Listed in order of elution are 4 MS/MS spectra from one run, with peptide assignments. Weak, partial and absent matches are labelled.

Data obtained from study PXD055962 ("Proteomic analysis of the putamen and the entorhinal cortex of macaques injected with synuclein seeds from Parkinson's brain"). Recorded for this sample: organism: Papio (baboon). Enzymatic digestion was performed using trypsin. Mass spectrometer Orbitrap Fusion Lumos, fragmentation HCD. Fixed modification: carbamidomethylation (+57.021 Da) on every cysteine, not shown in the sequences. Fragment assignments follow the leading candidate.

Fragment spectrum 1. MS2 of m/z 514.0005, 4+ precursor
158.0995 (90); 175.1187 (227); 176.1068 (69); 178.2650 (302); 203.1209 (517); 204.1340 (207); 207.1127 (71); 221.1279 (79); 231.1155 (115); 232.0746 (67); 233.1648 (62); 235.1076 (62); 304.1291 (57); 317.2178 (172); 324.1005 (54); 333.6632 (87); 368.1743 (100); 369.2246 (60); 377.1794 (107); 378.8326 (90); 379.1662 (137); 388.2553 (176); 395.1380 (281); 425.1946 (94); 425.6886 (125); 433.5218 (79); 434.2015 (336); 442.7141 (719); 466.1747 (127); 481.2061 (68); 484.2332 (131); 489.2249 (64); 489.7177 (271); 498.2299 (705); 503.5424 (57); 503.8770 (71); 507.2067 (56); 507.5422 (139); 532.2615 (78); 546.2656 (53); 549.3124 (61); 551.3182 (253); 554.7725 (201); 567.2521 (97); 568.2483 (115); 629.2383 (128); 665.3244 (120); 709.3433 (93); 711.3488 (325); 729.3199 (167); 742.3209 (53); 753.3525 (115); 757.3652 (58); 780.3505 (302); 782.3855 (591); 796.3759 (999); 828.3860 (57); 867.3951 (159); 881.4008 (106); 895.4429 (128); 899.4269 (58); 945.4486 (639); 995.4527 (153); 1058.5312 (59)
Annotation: 498.23 b9^2, 945.45 y8, 782.39 y7, 434.20 b8^2, 711.35 y6, 395.14 int(YAC), 489.72 b9-NH3^2, 551.32 y5, 204.13 y2, 554.77 b10^2, 388.26 y4, 317.22 y3, 867.40 b8, 995.45 b9, 466.17 int(ACYA), 425.69 b8-NH3^2, 753.35 b7, 377.18 b7^2, 368.17 b7-H2O^2, 567.25 b5, 425.19 b8-H2O^2, 333.66 b6^2, 207.11 int(YA-CO), 232.07 int(AC), 489.22 b9-H2O^2, 235.11 int(YA), 1058.53 y9, 828.39 y15-NH3^2, 324.10 int(CY)
Suggested sequence: KDHADVSNQLYACYAIGK
Confidence: very high
Modifications: only the fixed ones
Share of listed intensity explained: 50%

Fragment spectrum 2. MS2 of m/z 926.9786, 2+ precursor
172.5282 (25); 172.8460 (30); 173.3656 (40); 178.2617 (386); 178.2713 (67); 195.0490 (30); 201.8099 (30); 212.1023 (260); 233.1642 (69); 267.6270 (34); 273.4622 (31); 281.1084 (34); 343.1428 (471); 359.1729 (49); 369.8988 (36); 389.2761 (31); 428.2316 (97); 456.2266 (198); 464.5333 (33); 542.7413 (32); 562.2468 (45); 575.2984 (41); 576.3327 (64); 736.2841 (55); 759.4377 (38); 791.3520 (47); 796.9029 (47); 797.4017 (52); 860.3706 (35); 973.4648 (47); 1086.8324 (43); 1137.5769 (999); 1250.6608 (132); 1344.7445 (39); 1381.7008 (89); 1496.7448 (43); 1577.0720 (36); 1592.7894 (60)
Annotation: 1137.58 y10, 343.14 int(PNM), 456.23 int(PNML), 1250.66 y11, 1381.70 y12, 233.16 a2, 576.33 y5, 1592.79 y14, 797.40 y14^2 iso1, 359.17 int(FPN), 796.90 y14^2, 562.25 int(PSTFE)
Suggested sequence: LFPNMLPSTFETQSIK
Confidence: high
Modifications: none
Share of listed intensity explained: 58%

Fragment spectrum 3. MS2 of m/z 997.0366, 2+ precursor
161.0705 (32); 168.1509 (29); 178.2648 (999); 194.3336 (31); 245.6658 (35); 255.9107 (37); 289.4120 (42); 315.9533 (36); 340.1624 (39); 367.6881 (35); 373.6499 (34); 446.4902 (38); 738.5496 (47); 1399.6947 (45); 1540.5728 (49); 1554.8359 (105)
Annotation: none
Suggested sequence: no reliable match

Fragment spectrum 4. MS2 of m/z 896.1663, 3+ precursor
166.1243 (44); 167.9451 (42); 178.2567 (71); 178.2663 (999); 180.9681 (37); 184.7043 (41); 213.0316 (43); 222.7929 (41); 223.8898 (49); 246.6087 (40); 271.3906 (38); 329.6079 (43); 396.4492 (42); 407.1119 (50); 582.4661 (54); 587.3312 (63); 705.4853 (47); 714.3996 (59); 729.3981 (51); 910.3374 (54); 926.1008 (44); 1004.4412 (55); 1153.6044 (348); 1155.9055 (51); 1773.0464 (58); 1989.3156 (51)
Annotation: 1153.60 y14, 587.33 y7, 714.40 b7, 729.40 y9
Suggested sequence: ETSLLAVPGALSPLAIPNAAAAAAAAAAGR
Confidence: low